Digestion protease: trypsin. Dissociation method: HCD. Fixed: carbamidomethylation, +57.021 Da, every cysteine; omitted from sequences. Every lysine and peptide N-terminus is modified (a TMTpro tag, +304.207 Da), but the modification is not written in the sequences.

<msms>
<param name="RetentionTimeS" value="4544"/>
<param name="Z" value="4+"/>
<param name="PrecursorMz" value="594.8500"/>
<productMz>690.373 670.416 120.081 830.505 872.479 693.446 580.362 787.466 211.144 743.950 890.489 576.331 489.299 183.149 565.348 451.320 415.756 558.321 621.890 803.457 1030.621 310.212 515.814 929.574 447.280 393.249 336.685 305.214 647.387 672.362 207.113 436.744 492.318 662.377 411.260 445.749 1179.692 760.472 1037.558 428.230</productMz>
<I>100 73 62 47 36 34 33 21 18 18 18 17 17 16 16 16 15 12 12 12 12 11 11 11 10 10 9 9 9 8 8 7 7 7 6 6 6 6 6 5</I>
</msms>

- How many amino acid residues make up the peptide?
  16 residues in total.

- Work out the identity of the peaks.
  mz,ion
120.081,imm. F
183.149,int. PL-CO
211.144,int. PL
305.214,intact tag
310.212,int. PLV
411.260,int. PLVT
415.756,y4 2+
447.280,y9 3+
451.320,y1
489.299,b2
515.814,y6 2+
558.321,b3-H2O
565.348,y7 2+
576.331,b3
580.362,y2
621.890,y8 2+
647.387,int. PLVTVH
662.377,a4
670.416,y9 2+
672.362,b4-H2O
690.373,b4
693.446,y3
743.950,y10 2+
787.466,y11 2+
803.457,b5
830.505,y4
872.479,b6-H2O
890.489,b6
929.574,y5
1030.621,y6
1037.558,b7

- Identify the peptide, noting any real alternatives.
  PSSNISFPLVTVHLEK, near certain

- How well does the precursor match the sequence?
  The m/z should be 594.8500 in theory, so the error is 0.0 ppm.

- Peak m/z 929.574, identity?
  The m/z 929.574 peak is y5, meaning the last 5 residues (VHLEK), charge 1+.

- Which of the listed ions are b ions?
  b2, b3, b4, b5, b6 and b7.